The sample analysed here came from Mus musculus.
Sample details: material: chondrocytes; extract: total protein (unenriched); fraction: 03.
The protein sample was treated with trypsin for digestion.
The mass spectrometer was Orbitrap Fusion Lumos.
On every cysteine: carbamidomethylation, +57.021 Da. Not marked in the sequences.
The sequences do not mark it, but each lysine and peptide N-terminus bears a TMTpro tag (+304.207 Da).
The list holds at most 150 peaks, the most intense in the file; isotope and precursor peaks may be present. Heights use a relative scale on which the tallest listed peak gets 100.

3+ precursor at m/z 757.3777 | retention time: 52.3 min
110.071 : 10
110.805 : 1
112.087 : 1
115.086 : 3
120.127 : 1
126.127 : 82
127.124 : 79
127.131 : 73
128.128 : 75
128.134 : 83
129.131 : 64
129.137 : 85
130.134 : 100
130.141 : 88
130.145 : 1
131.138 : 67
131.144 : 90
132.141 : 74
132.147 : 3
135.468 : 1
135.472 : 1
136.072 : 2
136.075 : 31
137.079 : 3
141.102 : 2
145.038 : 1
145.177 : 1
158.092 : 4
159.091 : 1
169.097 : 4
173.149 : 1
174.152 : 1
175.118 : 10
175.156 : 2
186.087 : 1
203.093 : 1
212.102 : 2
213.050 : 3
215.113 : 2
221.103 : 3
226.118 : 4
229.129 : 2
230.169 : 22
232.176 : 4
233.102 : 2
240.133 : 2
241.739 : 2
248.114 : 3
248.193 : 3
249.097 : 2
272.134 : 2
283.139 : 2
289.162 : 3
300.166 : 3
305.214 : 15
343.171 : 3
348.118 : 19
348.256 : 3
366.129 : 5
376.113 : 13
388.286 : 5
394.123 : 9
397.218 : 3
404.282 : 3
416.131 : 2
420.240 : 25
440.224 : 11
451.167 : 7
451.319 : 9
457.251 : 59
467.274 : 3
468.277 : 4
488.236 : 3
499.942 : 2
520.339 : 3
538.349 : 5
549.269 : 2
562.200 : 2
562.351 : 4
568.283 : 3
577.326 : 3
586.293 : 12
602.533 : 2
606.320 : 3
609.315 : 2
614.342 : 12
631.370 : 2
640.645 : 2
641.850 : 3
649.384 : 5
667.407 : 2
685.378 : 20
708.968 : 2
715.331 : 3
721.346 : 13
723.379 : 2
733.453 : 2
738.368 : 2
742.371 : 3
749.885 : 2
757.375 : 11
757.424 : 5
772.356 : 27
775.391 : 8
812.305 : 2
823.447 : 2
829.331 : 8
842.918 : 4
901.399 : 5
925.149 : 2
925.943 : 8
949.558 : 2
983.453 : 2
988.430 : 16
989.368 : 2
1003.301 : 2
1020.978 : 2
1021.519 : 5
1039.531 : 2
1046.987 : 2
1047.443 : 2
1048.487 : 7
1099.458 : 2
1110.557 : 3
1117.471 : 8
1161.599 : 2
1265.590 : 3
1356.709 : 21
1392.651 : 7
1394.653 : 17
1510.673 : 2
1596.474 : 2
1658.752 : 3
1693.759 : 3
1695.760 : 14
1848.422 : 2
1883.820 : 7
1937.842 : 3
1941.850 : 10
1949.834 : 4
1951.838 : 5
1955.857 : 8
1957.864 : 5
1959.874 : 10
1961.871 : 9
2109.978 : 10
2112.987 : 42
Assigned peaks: immonium R-NH3 at 112.09, tag reporter at 126.13, tag reporter at 127.12, tag reporter at 127.13, tag reporter at 128.13, tag reporter at 128.13, tag reporter at 129.13, tag reporter at 129.14, tag reporter at 130.13, tag reporter at 130.14, tag reporter at 130.15, tag reporter at 131.14, tag reporter at 131.14, tag reporter at 132.14, tag reporter at 132.15, y1-NH3+ at 158.09, immonium W at 159.09, y1+ at 175.12, int(AGG) at 186.09, y2-NH3+ at 215.11, int(PAG) at 226.12, y5++ at 229.13, y3-NH3+ at 272.13, int(PAGG) at 283.14, y3+ at 289.16, tag ion at 305.21, y4-NH3+ at 343.17, b1+ at 420.24, y5-NH3+ at 440.22, y5+ at 457.25, y6-H2O+ at 568.28, b4++ at 577.33, y6+ at 586.29, b2+ at 606.32, int(KES-H2O) at 631.37, b5++ at 641.85, int(KES) at 649.38, y7+ at 715.33, b3+ at 721.35, b7++ at 749.89, p+++ at 757.38, y8+ at 772.36, y12++ at 775.39, b9++ at 842.92, y9+ at 901.40, y14++ at 925.94, y10+ at 988.43, y11-H2O+ at 1099.46, y11+ at 1117.47
Best candidate: DWDKESEGEEPAGGR
P(correct): 99%
Other possibilities: none
Mods: only the fixed ones | Molecular formula: C84[13C]14H150N22[15N]4O35 | Explained intensity: 71% | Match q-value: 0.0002 | Neutral mass: 2269.111 Da